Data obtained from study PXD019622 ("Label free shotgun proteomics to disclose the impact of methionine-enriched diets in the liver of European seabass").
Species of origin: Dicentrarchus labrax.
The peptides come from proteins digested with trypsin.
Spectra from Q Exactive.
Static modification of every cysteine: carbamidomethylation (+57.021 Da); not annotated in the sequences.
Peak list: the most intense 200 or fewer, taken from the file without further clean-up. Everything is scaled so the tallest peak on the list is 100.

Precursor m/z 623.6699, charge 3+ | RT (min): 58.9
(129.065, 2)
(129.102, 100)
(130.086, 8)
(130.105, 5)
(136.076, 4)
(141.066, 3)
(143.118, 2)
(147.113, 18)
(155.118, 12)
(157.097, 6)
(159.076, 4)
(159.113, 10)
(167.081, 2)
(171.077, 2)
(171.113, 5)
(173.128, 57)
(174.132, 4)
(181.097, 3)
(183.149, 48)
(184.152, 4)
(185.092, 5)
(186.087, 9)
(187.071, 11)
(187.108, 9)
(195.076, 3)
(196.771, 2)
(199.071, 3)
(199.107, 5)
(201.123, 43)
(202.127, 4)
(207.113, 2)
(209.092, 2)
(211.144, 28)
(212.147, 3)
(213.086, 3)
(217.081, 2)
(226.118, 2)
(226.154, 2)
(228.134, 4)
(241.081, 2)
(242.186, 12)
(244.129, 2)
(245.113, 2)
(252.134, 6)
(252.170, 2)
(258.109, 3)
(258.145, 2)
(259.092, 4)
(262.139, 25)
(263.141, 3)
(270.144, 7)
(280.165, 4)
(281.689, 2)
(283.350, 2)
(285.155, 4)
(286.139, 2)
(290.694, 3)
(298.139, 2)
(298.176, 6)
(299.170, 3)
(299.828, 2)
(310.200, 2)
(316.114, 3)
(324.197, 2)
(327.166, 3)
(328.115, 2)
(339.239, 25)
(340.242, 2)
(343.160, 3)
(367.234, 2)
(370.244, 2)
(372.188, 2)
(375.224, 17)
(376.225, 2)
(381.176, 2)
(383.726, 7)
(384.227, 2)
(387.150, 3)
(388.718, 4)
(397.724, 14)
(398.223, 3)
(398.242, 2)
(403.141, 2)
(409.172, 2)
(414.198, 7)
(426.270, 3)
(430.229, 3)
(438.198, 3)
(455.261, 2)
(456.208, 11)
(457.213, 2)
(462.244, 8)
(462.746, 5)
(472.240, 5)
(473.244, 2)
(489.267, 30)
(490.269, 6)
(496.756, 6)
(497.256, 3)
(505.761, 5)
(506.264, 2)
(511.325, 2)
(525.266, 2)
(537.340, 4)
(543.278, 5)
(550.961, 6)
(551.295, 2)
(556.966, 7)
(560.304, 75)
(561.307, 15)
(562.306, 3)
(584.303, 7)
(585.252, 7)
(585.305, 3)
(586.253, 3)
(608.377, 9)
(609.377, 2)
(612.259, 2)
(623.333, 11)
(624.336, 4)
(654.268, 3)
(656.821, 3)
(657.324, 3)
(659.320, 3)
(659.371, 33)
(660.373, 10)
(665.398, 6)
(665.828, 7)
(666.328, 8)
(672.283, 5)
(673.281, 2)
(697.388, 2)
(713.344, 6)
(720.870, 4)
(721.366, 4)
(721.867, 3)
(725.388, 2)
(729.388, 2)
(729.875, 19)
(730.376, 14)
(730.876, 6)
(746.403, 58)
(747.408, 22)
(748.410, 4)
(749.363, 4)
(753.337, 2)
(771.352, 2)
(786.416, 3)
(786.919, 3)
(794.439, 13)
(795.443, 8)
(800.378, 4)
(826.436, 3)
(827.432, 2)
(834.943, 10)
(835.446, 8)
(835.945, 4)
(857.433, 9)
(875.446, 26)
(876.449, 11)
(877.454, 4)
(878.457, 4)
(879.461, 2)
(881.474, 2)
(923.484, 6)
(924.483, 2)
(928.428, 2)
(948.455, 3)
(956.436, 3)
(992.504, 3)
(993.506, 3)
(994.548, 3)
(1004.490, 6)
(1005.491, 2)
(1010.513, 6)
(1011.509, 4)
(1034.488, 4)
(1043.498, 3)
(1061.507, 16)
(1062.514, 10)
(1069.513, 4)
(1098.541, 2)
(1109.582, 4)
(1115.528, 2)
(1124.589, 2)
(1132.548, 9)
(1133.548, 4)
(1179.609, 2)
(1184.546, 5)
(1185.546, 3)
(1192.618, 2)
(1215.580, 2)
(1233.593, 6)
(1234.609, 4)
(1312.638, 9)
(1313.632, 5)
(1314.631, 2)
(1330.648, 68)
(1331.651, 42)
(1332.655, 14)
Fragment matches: int AG 129.065; y1-H2O 129.102; y1-NH3 130.086; y1-H2O iso1 130.105; int VA-CO 143.118; y1 147.113; int SP-CO 157.097; int GE-CO 159.076; int SV-CO 159.113; int SP-H2O 167.081; int VA 171.113; a2 173.128; a2 iso1 174.132; int PT-H2O 181.097; int PL-CO 183.149; int PL-CO iso1 184.152; int SP 185.092; int AN 186.087; int GE 187.071; int SV 187.108; int ES-H2O 199.071; int PT 199.107; b2 201.123; b2 iso1 202.127; int PL 211.144; int PL iso1 212.147; int ES 217.081; int KP 226.154; int NL 228.134; int EE-H2O 241.081; int LK 242.186; y2-H2O 244.129; y2-NH3 245.113; int PTA-H2O 252.134; int AGE 258.109; int SVA 258.145; int EE 259.092; y2 262.139; y2 iso1 263.141; int PTA 270.144; b3-H2O 280.165; int VAN 285.155; b3 298.176; int ANL 299.170; int GEE 316.114; int PTAG 327.166; int PLK 339.239; int PLK iso1 340.242; int NLD 343.160; int SVAN 372.188; y3 375.224; y3 iso1 376.225; int AGEE 387.150; int KPTA 398.242; int ANLD 414.198; int SPLK 426.270; int PTAGE 456.208; int PTAGE iso1 457.213; y4-NH3 472.240; y4-NH3 iso1 473.244; y4 489.267; y4 iso1 490.269; int PLKPT 537.340; y5-NH3 543.278; y16 3+ 556.966; y5 560.304; y5 iso1 561.307; y5 iso2 562.306; int PTAGEE 585.252; int PTAGEE iso1 586.253; int PLKPTA 608.377; int PLKPTA iso1 609.377; y13-H2O 2+ 656.821; y13-H2O 2+ iso1 657.324; y6 659.371; y6 iso1 660.373; y13 2+ 665.828; y13 2+ iso1 666.328; y14-H2O 2+ 720.870; y14-NH3 2+ 721.366; y14-NH3 2+ iso1 721.867; y14 2+ 729.875; y14 2+ iso1 730.376; y14 2+ iso2 730.876; y7 746.403; y7 iso1 747.408; y7 iso2 748.410; y15 2+ 786.416; y15 2+ iso1 786.919; y16-NH3 2+ 826.436; y16 2+ 834.943; y16 2+ iso1 835.446; y16 2+ iso2 835.945; y8-H2O 857.433; y8 875.446; y8 iso1 876.449; y8 iso2 877.454; y17 2+ 878.457; b10 994.548; y9 1004.490; y9 iso1 1005.491; y10-H2O 1043.498; y10 1061.507; y10 iso1 1062.514; y11-NH3 1115.528; y11 1132.548; y11 iso1 1133.548; b12-H2O 1192.618; y12-H2O 1215.580; y12 1233.593; y13-H2O 1312.638; y13-H2O iso1 1313.632; y13-H2O iso2 1314.631; y13 1330.648; y13 iso1 1331.651; y13 iso2 1332.655
Possible peptides: {"LSPLKPTAGEESVANLDK": "99%"}
Mods: none | Elemental formula: C81H137N21O29 | Calculated monoisotopic mass: 1867.9891 Da | Precursor mass error: -0.7 ppm | Matched intensity: 80% | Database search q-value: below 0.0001 | Neutral mass: 1867.988 Da | Order not shown by the fragments: none